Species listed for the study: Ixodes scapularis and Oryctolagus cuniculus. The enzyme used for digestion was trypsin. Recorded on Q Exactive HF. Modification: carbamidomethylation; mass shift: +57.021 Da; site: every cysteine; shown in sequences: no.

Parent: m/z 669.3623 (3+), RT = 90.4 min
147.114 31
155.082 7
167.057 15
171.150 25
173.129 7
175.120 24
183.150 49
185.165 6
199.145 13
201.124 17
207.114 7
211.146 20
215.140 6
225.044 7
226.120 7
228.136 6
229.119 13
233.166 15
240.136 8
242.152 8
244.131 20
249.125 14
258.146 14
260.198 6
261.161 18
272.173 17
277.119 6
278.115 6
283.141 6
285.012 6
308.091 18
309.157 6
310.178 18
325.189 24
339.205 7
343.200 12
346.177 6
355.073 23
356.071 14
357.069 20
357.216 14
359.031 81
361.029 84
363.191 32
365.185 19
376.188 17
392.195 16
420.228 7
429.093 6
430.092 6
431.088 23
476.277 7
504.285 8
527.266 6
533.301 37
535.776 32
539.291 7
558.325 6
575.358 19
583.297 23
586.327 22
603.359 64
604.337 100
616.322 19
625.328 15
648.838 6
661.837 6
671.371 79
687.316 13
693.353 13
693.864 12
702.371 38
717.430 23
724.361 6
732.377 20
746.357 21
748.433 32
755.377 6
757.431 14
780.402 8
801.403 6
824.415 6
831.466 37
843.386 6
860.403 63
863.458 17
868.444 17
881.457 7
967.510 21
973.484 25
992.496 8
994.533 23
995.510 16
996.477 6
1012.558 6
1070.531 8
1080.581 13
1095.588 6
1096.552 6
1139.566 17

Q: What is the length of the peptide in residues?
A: Residues: 19.

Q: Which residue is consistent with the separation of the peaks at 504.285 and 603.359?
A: Delta = 99.074; match: valine (V) (residue mass 99.068).

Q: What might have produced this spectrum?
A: KDLFVPGPGTYNIAGLSEK [very strong]

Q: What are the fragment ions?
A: 147.114 (y1), 363.191 (y3), 476.277 (y4), 533.301 (y5), 604.337 (y6), 717.430 (y7), 831.466 (y8), 994.533 (y9), 1095.588 (y10), 625.328 (y12 2+), 702.371 (y14 2+), 244.131 (b2), 357.216 (b3), 504.285 (b4), 603.359 (b5), 757.431 (b7), 1012.558 (b10), 258.146 (y2-H2O), 539.291 (y10-H2O 2+), 616.322 (y12-H2O 2+), 693.864 (y14-NH3 2+), 226.120 (b2-H2O), 339.205 (b3-H2O), 586.327 (b5-NH3), 575.358 (a5), 242.152 (internal IAG), 309.157 (internal PGPG), 376.188 (internal DLF)

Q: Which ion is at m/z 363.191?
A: The identity of the m/z 363.191 peak is y3: the last 3 residues (SEK), charge 1+.

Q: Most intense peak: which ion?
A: The signal at m/z 604.337 is annotated y6: the last 6 residues (AGLSEK), charge 1+.

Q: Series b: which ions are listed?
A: b2, b3, b4, b5, b7 and b10.